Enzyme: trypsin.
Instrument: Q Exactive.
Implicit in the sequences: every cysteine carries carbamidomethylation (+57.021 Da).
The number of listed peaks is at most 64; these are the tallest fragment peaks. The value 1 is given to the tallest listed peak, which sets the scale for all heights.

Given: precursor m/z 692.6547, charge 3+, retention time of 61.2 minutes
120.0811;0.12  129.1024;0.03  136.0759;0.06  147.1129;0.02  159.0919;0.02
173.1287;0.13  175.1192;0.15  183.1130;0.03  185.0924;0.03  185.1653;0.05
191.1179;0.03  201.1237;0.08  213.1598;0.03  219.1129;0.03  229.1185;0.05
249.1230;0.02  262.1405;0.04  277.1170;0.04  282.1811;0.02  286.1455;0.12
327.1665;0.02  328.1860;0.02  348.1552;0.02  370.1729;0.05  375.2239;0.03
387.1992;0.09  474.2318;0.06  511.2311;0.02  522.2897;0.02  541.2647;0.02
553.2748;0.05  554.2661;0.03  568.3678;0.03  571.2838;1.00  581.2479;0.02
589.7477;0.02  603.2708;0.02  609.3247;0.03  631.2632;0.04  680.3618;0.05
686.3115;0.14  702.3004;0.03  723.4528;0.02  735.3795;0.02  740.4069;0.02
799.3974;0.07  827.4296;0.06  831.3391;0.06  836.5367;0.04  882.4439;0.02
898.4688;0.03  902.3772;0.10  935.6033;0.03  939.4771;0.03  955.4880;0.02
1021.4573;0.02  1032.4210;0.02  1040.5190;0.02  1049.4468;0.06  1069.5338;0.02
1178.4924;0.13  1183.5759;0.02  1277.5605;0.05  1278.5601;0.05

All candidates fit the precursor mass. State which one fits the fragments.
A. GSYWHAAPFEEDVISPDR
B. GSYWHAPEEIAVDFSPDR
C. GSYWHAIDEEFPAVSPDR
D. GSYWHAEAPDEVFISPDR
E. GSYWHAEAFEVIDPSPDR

Option E: GSYWHAEAFEVIDPSPDR.

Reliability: 99%
Annotation:
120.0811 imm. F
136.0759 imm. Y
159.0919 imm. W
175.1192 y1
185.0924 PS internal
185.1653 VI-28 internal
191.1179 AF-28 internal
201.1237 EV-28 internal
213.1598 VI internal
219.1129 AF internal
229.1185 EV internal
249.1230 FE-28 internal
277.1170 FE internal
286.1455 y5^2+
328.1860 VID internal
348.1552 EAF internal
370.1729 y3-17
387.1992 y3
474.2318 y4
553.2748 y5-18
571.2838 y5
589.7477 b10^2+
603.2708 a5
631.2632 b5
686.3115 y6
702.3004 b6
799.3974 y7
831.3391 b7
898.4688 y8
902.3772 b8
1021.4573 a9
1049.4468 b9
1178.4924 b10
1277.5605 b11
1278.5601 b11 M+1